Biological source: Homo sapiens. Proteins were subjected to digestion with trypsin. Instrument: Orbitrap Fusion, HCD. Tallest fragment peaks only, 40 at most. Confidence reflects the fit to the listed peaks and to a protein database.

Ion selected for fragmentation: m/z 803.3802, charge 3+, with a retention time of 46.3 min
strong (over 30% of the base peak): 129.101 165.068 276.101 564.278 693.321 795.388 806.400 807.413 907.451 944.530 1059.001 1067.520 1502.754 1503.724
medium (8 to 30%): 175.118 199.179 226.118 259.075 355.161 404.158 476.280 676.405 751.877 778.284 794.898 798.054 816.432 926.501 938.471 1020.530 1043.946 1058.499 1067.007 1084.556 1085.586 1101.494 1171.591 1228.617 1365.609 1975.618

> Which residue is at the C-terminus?
Arginine (R)

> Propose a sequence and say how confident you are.
M[Oxidation]QQENMKPQEQLTLEPYER
ID confidence: very strong, 99%

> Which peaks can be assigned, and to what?
y4 at 564.28; y7 at 907.45; b2 at 276.10; y6 at 806.40; y5 at 693.32; y13-NH3++ at 807.41; y17-NH3++ M+1 at 1059.00; y12 at 1502.75; y8 at 1020.53; y1 at 175.12; b2-NH3 at 259.08; int(PQ) at 226.12; int(PQE) at 355.16; y12++ at 751.88; y15++ at 938.47; b3 at 404.16; y17-NH3++ at 1058.50; y17++ at 1067.01; b6 at 778.28

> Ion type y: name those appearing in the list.
y1, y4, y5, y6, y7, y8, y12, y15 and y17.

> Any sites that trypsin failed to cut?
None present.

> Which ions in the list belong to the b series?
b2, b3 and b6.

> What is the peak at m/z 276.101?
The signal at m/z 276.101 is annotated b2: the first 2 residues (MQ), charge 1+.